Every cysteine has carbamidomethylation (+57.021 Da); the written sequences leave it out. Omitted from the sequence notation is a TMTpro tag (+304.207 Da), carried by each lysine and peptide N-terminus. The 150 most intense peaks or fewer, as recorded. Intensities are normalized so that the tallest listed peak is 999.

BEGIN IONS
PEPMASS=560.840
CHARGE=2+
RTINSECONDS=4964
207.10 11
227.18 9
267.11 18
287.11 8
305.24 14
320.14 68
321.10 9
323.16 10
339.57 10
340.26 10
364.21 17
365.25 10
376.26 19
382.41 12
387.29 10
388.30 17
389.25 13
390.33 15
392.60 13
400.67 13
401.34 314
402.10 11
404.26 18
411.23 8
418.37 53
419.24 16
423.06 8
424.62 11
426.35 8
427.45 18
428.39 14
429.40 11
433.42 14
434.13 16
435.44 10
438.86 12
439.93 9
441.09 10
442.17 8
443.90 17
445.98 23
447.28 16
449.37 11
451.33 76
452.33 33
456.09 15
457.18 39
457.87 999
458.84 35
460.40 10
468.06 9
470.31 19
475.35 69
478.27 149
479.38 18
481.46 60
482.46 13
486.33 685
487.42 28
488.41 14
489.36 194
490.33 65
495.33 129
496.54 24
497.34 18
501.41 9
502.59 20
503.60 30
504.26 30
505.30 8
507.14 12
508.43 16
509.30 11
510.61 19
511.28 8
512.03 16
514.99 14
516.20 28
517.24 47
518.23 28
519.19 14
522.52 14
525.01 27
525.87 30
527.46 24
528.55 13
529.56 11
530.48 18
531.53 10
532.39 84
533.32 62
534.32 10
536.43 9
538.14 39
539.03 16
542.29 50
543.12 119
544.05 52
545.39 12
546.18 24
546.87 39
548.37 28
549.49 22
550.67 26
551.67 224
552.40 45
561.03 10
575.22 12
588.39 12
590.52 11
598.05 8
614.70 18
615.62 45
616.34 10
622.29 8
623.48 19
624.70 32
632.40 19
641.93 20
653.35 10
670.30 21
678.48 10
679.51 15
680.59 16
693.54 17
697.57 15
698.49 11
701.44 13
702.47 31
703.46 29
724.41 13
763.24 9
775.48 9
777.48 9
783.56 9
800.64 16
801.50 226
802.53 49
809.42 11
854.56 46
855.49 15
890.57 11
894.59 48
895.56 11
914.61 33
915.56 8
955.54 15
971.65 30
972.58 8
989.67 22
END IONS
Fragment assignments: 801.50: b5, 551.67: precursor-H2O 2+, 489.36: b2, 320.14: y3, 490.33: b2 isotope, 802.53: b5 isotope, 914.61: b6, 702.47: b4, 971.65: b7, 516.20: y5-NH3, 972.58: b7 isotope, 915.56: b6 isotope
Hits: {"AIVNVIGM": "90%"}
Mods: only the fixed ones
Formula: C44[13C]7H90N10[15N]2O13S
Matched intensity: 16%
Bonds covered: 5 of 7

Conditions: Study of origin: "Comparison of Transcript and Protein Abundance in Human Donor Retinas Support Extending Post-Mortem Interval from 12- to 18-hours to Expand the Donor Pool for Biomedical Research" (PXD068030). Sample source (organism): Homo sapiens. Recorded for this sample: material: retina (macular punch inferior to fovea); mixed in multiplex: post-mortem interval 12 h and 18 h, 7 donors; fraction: high pH fraction 29% acetonitrile. Enzymatic digestion was performed using trypsin. The instrument in this experiment was Orbitrap Eclipse; ions were fragmented by CID. The fragment scans are low resolution (about ±0.5 m/z).